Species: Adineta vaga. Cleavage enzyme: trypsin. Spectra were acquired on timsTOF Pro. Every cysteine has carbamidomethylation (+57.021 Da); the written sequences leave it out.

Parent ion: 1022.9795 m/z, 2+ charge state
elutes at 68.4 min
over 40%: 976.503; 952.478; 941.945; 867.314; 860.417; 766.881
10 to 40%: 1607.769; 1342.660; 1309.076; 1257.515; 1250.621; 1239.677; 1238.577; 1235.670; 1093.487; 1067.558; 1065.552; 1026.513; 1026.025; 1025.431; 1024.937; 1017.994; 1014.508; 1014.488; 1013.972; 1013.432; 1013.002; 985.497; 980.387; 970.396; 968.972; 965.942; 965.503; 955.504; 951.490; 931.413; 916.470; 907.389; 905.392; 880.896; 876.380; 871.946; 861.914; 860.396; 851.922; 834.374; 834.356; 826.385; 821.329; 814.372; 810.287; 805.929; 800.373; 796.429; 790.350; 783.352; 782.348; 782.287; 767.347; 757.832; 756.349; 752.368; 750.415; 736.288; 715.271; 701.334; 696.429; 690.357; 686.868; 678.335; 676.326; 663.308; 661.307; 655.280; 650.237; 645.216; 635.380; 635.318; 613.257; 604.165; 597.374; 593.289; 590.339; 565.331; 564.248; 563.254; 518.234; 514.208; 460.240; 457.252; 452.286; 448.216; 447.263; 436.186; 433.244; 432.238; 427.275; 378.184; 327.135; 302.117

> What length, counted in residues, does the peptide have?
The peptide is 17 residues long.

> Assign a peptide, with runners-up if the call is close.
YYADCHGIIYIIDSADR [99%]

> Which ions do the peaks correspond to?
y4 = 448.216, y6 +ID = 676.326, y8 +YI = 952.478, y9 +I = 1065.552, y11 +GI = 1235.670, y12++ +H = 686.868, y13++ +C = 766.881, b2 +YY = 327.135, b6 = 810.287, b7 +G = 867.314, b8 +I = 980.387, b9 +I = 1093.487, precursor-H2O++ = 1013.972

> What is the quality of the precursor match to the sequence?
The m/z calculates to 1022.9753, so the error is +4.1 ppm.

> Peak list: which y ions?
y4, y6, y8, y9, y11, y12 and y13.